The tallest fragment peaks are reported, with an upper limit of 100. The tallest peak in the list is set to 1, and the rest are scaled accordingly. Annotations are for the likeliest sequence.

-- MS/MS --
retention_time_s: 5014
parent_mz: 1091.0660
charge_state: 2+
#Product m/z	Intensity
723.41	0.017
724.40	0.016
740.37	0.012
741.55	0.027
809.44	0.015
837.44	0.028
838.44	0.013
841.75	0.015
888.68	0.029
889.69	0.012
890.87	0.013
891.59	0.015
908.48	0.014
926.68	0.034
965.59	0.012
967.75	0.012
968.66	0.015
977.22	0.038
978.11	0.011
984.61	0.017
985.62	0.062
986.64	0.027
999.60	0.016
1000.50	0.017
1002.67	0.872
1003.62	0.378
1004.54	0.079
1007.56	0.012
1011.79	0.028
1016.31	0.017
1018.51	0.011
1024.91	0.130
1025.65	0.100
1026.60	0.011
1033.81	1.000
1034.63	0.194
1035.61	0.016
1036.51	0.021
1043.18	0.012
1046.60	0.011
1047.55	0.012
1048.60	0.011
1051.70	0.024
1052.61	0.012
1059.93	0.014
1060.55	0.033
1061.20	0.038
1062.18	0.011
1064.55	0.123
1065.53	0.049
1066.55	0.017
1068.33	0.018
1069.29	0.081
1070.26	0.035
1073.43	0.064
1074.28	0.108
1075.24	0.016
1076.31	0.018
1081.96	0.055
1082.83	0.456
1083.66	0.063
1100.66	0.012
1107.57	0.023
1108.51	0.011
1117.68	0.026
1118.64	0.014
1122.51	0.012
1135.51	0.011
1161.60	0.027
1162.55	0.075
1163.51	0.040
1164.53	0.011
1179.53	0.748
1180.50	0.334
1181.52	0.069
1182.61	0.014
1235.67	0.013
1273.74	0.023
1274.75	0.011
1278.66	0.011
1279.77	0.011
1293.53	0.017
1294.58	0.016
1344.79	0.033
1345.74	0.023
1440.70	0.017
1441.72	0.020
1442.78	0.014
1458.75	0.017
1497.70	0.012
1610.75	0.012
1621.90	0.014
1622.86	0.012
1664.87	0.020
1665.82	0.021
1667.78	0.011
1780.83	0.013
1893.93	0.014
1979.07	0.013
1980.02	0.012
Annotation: none
Possible peptides: not identified
Observed mass: 2180.117 Da

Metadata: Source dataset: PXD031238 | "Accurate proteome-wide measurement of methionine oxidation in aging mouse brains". The biological source of the sample is Mus musculus. Sample details: strain: C57BL/6; material: brain cortex. Protease: trypsin. Acquisition details: instrument Orbitrap Fusion Lumos, fragmentation CID. Low-resolution MS/MS; allow 0.5 m/z on fragment masses.